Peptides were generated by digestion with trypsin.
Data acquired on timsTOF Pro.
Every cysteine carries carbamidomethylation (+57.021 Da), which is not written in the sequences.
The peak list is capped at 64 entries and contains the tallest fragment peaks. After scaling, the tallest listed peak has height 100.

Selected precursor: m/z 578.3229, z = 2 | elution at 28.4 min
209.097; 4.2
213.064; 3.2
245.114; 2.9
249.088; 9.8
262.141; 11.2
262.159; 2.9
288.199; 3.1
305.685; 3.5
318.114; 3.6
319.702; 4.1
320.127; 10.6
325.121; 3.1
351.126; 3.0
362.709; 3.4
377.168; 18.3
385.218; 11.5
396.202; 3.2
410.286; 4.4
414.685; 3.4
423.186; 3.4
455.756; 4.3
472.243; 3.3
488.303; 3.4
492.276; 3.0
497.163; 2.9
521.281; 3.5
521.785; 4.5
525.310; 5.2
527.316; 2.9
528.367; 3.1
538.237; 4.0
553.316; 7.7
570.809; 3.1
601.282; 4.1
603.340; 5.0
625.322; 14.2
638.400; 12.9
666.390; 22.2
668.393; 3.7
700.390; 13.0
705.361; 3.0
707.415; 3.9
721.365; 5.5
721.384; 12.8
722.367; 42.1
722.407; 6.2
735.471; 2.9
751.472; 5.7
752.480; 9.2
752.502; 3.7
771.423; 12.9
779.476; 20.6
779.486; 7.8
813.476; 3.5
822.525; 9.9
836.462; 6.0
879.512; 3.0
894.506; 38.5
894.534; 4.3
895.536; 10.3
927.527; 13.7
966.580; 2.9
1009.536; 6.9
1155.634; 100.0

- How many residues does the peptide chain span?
  10 residues long.

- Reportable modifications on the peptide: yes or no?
  Yes, the following: deamidation on N8.

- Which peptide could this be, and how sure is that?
  LDRPALIN(deam)DK
Estimated probability: 99%

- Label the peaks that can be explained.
  262.141,y2
377.168,y3
603.340,y5
771.423,y7
927.527,y8
521.785,y9++
385.218,b3
553.316,b5
666.390,b6
779.476,b7
894.506,b8
1009.536,b9
245.114,y2-NH3
472.243,y4-H2O
455.756,y8-NH3++
638.400,a6
1155.634,precursor
625.322,internal PALIN(deam)D